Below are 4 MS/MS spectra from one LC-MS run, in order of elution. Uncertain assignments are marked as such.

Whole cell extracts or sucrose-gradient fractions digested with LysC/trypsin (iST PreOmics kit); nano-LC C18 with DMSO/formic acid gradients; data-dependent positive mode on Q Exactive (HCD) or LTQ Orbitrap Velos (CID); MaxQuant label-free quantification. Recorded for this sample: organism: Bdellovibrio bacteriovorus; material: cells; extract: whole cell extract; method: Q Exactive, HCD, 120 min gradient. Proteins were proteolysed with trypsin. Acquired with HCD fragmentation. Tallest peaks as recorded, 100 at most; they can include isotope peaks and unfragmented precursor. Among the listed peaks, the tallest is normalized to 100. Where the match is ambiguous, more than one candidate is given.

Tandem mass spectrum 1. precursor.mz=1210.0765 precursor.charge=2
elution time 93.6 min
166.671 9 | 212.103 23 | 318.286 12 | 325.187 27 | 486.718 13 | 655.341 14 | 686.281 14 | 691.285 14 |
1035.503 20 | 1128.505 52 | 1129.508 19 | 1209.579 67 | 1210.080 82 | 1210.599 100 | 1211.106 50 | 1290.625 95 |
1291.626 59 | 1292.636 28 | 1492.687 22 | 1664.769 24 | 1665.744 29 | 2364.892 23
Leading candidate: DSKPNIVGDSDPASQQENEFLK picked at isotope +1 [60%] / anything else [40%]
Fragment assignments: 212.103 internal PN, 325.187 internal PNI, 655.341 b6, 1035.503 y8, 1128.505 b11, 1129.508 b11 M+1, 1290.625 y11, 1291.626 y11 M+1, 1292.636 y11 M+2, 1492.687 y13, 1664.769 y15

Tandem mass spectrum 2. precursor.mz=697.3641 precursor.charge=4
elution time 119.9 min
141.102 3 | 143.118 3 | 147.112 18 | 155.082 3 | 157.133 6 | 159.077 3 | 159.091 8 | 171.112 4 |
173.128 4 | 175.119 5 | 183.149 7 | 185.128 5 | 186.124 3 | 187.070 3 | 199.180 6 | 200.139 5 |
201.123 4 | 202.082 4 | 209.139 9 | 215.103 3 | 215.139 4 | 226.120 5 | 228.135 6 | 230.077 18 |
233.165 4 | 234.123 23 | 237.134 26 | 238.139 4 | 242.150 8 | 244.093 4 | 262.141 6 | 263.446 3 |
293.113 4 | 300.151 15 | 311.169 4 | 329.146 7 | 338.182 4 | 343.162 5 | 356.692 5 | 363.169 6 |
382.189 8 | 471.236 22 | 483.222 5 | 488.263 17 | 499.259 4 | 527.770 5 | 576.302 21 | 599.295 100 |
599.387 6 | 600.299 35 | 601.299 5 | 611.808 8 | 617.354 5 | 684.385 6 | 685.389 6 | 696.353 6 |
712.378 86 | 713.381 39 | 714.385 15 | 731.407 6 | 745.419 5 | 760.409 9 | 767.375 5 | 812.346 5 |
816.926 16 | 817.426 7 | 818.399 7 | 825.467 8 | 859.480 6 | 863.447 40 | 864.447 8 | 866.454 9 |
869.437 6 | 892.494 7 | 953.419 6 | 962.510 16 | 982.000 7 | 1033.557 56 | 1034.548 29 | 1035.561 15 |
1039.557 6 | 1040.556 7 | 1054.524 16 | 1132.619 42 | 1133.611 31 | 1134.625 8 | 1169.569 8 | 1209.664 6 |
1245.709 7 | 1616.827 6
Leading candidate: HVYAQIINDVDGNTLVAVSSLGKEDK picked at isotope +1 [99%]
Fragment assignments: 143.118 internal VA-CO, 147.112 y1, 171.112 internal VA, 173.128 internal SL-CO, 186.124 internal GK, 200.139 internal IN-CO, 201.123 internal SL, 202.082 internal ND-CO, 209.139 a2, 215.103 internal DV, 215.139 internal TL, 228.135 internal IN, 230.077 internal ND, 237.134 b2, 238.139 b2 M+1, 242.150 internal QI, 262.141 y2, 300.151 b5^2, 329.146 internal NDV, 343.162 internal IND, 356.692 b6^2, 363.169 internal YAQ, 382.189 b3-H2O, 471.236 b4, 527.770 b9^2, 576.302 y5, 599.295 b5, 600.299 b5 M+1, 601.299 b5 M+2, 684.385 a6, 685.389 a6 M+1, 712.378 b6, 713.381 b6 M+1, 714.385 b6 M+2, 816.926 y16^2, 817.426 y16^2 M+1, 818.399 b15-H2O^2, 825.467 b7, 863.447 y8, 864.447 y8 M+1, 866.454 y17^2, 962.510 y9, 1033.557 y10, 1054.524 b9, 1132.619 y11, 1245.709 y12

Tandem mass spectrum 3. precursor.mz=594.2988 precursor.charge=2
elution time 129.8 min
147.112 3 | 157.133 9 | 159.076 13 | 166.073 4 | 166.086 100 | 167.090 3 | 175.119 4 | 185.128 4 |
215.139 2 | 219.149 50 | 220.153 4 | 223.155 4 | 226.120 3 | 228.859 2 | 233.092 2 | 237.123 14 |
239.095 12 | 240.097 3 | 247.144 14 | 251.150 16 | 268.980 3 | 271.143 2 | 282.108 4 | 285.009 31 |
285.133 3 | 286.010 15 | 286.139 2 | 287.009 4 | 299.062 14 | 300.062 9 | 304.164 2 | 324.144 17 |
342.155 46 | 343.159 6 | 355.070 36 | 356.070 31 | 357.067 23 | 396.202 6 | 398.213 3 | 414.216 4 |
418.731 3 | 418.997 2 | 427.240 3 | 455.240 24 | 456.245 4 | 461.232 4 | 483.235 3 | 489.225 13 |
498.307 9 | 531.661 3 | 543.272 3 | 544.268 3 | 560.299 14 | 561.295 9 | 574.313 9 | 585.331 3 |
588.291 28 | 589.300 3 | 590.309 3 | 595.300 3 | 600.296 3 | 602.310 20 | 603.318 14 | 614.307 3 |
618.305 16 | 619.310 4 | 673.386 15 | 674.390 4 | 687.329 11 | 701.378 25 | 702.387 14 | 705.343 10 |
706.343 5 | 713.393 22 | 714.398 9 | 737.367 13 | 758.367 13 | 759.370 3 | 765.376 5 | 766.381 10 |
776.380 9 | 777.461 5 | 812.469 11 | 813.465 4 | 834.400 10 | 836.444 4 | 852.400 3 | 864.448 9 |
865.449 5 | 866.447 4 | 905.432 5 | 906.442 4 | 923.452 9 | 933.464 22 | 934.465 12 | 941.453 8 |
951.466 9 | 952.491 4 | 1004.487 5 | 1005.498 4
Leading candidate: VFGFHLYSAF [99%]
Fragment assignments: 166.086 y1, 167.090 y1 M+1, 219.149 a2, 220.153 a2 M+1, 237.123 y2, 247.144 b2, 304.164 b3, 342.155 internal GFH, 343.159 internal GFH M+1, 414.216 internal HLY, 455.240 internal GFHL, 456.245 internal GFHL M+1, 489.225 internal FGFH, 560.299 a5, 588.291 b5, 589.300 b5 M+1, 600.296 y5, 673.386 a6, 674.390 a6 M+1, 701.378 b6, 702.387 b6 M+1, 737.367 y6, 836.444 a7, 864.448 b7, 865.449 b7 M+1, 866.447 b7 M+2, 923.452 y8-H2O, 933.464 b8-H2O, 934.465 b8-H2O M+1, 941.453 y8, 951.466 b8, 1004.487 b9-H2O, 1005.498 b9-H2O M+1

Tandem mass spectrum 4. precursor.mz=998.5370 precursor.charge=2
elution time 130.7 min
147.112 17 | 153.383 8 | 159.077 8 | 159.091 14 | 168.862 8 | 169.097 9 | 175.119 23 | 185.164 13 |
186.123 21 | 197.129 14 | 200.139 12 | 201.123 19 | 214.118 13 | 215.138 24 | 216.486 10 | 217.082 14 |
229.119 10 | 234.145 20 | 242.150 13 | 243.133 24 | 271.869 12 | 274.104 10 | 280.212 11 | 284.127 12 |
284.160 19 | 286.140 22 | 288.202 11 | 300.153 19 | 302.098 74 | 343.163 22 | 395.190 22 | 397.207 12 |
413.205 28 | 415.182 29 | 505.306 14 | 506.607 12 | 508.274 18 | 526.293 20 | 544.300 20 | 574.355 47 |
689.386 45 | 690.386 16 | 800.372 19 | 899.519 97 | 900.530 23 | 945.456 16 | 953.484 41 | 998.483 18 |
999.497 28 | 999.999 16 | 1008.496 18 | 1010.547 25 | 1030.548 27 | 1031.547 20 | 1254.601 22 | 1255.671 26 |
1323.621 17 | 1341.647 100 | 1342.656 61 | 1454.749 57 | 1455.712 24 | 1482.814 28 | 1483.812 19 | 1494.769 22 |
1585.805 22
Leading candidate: DGELVNIEVQPLN(+0.98)GGLTVK [90%]
Fragment assignments: 147.112 y1, 274.104 a3, 286.140 internal LN(+0.98)G, 300.153 internal GEL, 302.098 b3, 343.163 internal LN(+0.98)GG, 415.182 b4, 574.355 y6, 689.386 y7, 690.386 y7 M+1, 899.519 y9, 900.530 y9 M+1, 1010.547 y10-NH3, 1482.814 y14, 1483.812 y14 M+1